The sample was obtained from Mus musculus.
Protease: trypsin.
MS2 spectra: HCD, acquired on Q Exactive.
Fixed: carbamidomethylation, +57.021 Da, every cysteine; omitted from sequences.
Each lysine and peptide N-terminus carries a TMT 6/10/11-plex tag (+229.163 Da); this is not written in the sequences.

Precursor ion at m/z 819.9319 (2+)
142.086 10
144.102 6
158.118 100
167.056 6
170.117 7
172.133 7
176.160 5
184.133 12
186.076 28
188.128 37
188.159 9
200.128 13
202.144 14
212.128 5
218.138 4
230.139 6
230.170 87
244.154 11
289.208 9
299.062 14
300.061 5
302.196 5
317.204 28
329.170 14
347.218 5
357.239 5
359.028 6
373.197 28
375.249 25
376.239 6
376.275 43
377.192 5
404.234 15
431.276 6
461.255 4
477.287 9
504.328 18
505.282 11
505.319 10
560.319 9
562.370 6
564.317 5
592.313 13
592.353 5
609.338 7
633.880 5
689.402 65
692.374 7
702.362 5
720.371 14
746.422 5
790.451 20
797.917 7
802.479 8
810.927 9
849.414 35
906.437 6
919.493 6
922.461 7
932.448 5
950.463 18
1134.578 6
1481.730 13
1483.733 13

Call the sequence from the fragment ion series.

Neutral precursor mass: 1637.849 Da, from m/z 819.9319 at charge 2+.

From the C-terminus, the y series, with water plus one proton (19.018) as its origin:
y1 376.275: +357.257 = K(+229.16)
y2 505.319: +129.044 = E
y3 592.353: +87.034 = S
y4 689.402: +97.049 = P
y5 790.451: +101.049 = T
y6 919.493: +129.042 = E
y8 1134.578: +215.085 = maybe N + T, or Q + S; order not shown
Delta (MH+ - last y): 504.28 = maybe F + Q, after taking off the terminal +229.16; order not shown

b series read N-terminus first; origin at a proton (1.007):
b1 317.204: +316.197 = S with the terminal +229.16
b2 404.234: +87.030 = S
b3 505.282: +101.048 = T
b4 592.313: +87.031 = S
b5 720.371: +128.058 = Q
b6 849.414: +129.043 = E
b7 950.463: +101.049 = T

Peptide match SSTSQETPSEK; calc. mass 1637.851 Da.

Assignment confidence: near certain
Explained peaks: 230.170 (tag ion), 689.402 (y4), 376.275 (y1), 849.414 (b6), 317.204 (b1), 790.451 (y5), 950.463 (b7), 404.234 (b2), 720.371 (b5), 592.313 (b4), 505.282 (b3), 505.319 (y2), 289.208 (a1), 810.927 (parent-H2O^2), 477.287 (a3), 692.374 (a5), 376.239 (a2), 919.493 (y6), 1134.578 (y8), 932.448 (b7-H2O), 592.353 (y3), 564.317 (a4), 702.362 (b5-H2O)